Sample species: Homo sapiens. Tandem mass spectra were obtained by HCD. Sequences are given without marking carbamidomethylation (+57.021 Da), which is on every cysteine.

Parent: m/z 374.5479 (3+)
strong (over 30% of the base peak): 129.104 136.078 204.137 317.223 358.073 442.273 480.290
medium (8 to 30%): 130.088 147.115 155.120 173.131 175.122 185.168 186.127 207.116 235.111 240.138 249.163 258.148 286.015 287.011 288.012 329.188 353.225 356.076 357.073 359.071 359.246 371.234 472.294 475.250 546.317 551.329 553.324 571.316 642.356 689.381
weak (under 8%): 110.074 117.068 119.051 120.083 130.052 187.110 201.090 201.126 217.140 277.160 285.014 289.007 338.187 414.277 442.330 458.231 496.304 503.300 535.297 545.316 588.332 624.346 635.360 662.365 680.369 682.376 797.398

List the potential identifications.
KEIAEAYLGK - confident, 99%

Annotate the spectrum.
| m/z | ion |
|---|---|
| 147.115 | y1 |
| 204.137 | y2 |
| 317.223 | y3 |
| 480.290 | y4 |
| 551.329 | y5 |
| 680.369 | y6 |
| 258.148 | b2 |
| 371.234 | b3 |
| 442.273 | b4 |
| 571.316 | b5 |
| 642.356 | b6 |
| 129.104 | y1-H2O |
| 130.088 | y1-NH3 |
| 186.127 | y2-H2O |
| 187.110 | y2-NH3 |
| 662.365 | y6-H2O |
| 240.138 | b2-H2O |
| 353.225 | b3-H2O |
| 277.160 | b5-H2O++ |
| 624.346 | b6-H2O |
| 414.277 | a4 |
| 201.090 | AE internal |
| 207.116 | AY-CO internal |
| 235.111 | AY internal |
| 136.078 | imm Y |